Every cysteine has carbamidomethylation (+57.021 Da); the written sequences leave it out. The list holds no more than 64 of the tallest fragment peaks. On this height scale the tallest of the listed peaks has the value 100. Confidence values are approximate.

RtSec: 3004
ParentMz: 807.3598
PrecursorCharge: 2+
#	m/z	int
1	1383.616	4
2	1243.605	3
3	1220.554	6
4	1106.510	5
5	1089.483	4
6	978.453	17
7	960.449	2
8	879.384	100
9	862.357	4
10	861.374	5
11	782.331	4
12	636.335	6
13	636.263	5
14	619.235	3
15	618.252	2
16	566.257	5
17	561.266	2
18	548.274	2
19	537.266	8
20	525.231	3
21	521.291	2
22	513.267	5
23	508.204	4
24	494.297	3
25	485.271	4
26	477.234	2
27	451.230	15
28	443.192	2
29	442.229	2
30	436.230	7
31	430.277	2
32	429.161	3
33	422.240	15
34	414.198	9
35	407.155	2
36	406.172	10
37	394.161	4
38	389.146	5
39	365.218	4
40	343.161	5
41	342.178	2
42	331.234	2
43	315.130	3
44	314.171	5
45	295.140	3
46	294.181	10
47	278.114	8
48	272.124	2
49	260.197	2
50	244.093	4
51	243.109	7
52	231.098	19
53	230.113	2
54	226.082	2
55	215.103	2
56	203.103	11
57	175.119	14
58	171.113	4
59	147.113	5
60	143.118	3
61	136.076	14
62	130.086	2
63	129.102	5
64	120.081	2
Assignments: 120.081 immonium F | 136.076 immonium Y | 175.119 y1 | 203.103 a2 | 231.098 b2 | 243.109 internal NQ | 278.114 internal YN | 342.178 internal NQV | 394.161 b3 | 406.172 internal YNQ | 407.155 internal Q(deam)YN | 429.161 internal PSED | 451.230 y3 | 508.204 b4 | 566.257 y4 | 618.252 b5-18 | 619.235 b5-17 | 636.263 b5 | 782.331 y6 | 861.374 y7-18 | 862.357 y7-17 | 879.384 y7 | 960.449 y8-18 | 978.453 y8 | 1089.483 y9-17 | 1106.510 y9 | 1220.554 y10 | 1383.616 y11
Best match: TQ(deam)YNQVPSEDFER, firm, 99%
Modifications: deamidation on Q2
Explained intensity: 66%
From protein: Coxsackievirus and adenovirus receptor (CXADR, P78310)
Species: Homo sapiens
Measured neutral mass: 1612.705 Da
Order not fixed by the main ion series: T1-Q2, S8-E9, F11-E12

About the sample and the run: Source species: Homo sapiens. Recorded for this sample: clinical group: histologically normal; time: fetal; material: brain; extract: basic reversed-phase peptide fractionation; method: basic reversed-phase fractionation, LTQ Orbitrap Elite; fraction: 13. Digestion enzyme: trypsin. Note that fragmentation was by HCD.